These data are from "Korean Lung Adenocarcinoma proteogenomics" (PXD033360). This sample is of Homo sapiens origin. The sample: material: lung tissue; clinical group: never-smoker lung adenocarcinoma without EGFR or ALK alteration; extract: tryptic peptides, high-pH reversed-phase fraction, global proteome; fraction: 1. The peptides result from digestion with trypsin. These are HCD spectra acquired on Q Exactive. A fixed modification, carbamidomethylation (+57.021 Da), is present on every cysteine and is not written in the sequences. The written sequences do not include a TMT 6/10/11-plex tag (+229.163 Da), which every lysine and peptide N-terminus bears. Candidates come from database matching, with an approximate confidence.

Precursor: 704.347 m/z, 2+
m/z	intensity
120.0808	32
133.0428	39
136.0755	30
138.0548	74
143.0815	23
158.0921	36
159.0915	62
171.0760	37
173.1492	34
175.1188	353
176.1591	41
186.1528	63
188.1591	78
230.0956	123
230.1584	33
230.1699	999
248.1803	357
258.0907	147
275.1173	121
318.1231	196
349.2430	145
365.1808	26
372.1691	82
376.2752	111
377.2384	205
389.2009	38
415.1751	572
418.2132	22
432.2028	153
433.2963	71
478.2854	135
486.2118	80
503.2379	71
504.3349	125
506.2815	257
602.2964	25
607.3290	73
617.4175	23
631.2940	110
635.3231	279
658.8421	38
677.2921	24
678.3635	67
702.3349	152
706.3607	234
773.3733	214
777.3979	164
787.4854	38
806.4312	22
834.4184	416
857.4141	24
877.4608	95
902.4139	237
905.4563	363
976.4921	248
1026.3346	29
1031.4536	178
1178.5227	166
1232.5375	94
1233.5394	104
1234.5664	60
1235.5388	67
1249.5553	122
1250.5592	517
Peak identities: 120.0808 = imm F | 133.0428 = imm C(cam) | 143.0815 = int. AA | 158.0921 = y1-NH3 | 175.1188 = y1 | 230.0956 = int. PC-CO | 230.1699 = whole tag | 258.0907 = int. PC | 318.1231 = y2-NH3 | 349.2430 = a1 | 377.2384 = b1 | 415.1751 = y3-NH3 | 432.2028 = y3 | 478.2854 = a2 | 486.2118 = y4-NH3 | 503.2379 = y4 | 506.2815 = b2 | 607.3290 = a3 | 631.2940 = y6 | 635.3231 = b3 | 678.3635 = a4 | 702.3349 = y7 | 706.3607 = b4 | 773.3733 = y8 | 777.3979 = b5 | 834.4184 = b6 | 877.4608 = a7 | 902.4139 = y9 | 905.4563 = b7 | 976.4921 = b8 | 1031.4536 = y10
Peptide candidates:
#1 FEEAAGAAPCR 99%
PTMs: only the fixed ones; Calculated monoisotopic mass: 1406.6815 Da; Cleavages seen: 9 of 10; Protein: Transducin beta-like protein 2 (TBL2, Q9Y4P3); Stretches of unproven order: P9-C10